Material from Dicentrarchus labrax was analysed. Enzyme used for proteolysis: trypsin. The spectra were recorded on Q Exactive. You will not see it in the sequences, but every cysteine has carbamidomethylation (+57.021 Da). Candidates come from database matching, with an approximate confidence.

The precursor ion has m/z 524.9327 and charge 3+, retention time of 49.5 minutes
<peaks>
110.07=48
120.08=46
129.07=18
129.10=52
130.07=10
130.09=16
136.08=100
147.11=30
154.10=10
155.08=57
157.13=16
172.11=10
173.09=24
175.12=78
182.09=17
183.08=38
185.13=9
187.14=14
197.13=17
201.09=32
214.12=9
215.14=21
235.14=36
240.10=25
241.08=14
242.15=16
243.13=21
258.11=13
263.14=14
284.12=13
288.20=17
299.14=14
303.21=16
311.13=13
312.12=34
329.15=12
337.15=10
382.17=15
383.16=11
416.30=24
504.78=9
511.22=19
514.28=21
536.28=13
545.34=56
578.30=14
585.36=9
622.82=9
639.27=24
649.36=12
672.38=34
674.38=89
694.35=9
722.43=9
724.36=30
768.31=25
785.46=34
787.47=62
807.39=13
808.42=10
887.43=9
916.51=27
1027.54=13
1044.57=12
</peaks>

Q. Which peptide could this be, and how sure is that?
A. QAEAEQELEELKR (98%)

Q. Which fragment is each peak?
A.
172.11 → a2
173.09 → int AE-CO
175.12 → y1
182.09 → b2-H2O
183.08 → b2-NH3
201.09 → int AE
215.14 → int EL-CO
240.10 → int EQ-H2O
243.13 → int EL
258.11 → int EQ
303.21 → y2
311.13 → b3-H2O
312.12 → b3-NH3
329.15 → b3
382.17 → b4-H2O
383.16 → b4-NH3
416.30 → y3
511.22 → b5-H2O
514.28 → y8-NH3^2
545.34 → y4
578.30 → y9-H2O^2
622.82 → y10^2
639.27 → b6-H2O
674.38 → y5
768.31 → b7-H2O
787.47 → y6
916.51 → y7
1027.54 → y8-NH3
1044.57 → y8

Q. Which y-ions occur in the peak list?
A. y1, y2, y3, y4, y5, y6, y7, y8 and y10.

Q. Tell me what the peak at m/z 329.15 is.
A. Assignment for m/z 329.15: b3, i.e. the first 3 residues (QAE), charge 1+.

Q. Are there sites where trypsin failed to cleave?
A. No cut occurred after K12, so the count is 1.

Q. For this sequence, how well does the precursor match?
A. The m/z should be 524.9336 in theory, so the error is -1.8 ppm.